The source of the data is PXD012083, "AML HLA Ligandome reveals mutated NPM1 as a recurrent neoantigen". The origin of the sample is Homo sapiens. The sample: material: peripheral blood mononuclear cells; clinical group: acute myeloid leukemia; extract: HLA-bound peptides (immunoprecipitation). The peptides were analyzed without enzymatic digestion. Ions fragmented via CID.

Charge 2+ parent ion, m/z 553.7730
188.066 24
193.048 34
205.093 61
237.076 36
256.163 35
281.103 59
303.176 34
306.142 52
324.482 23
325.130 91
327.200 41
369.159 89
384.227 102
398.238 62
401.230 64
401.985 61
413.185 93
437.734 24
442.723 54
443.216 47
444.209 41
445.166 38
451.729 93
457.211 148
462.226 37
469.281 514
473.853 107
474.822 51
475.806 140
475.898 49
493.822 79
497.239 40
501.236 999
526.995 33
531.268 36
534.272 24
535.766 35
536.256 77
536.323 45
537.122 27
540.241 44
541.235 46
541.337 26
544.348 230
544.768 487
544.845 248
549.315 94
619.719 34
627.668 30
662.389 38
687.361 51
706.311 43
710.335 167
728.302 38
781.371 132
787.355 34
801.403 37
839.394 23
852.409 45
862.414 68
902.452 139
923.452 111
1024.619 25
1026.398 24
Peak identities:
- y2 +TW, 306.142
- y6, 706.311
- y7 +R, 862.414
- b3 +IMR, 401.230
- b6 +TGQ, 687.361
- b7 +N, 801.403
- b8 +T, 902.452
- b8++, 451.729
- b8-H2O++, 442.723
- b8-NH3++, 443.216
- prec-H2O++, 544.768
Candidate sequences:
1) IMRTGQNTW (0.99)
Modifications: none
Chemical formula: C47H75N15O14S
Error: -2.2 ppm
Matched intensity: 19%
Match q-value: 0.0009
Source protein: Protein-L-isoaspartate O-methyltransferase domain-containing protein 1 (PCMTD1, Q96MG8)
Residues: 198-206
Residues the ladder does not order: I1-M2, T4-Q6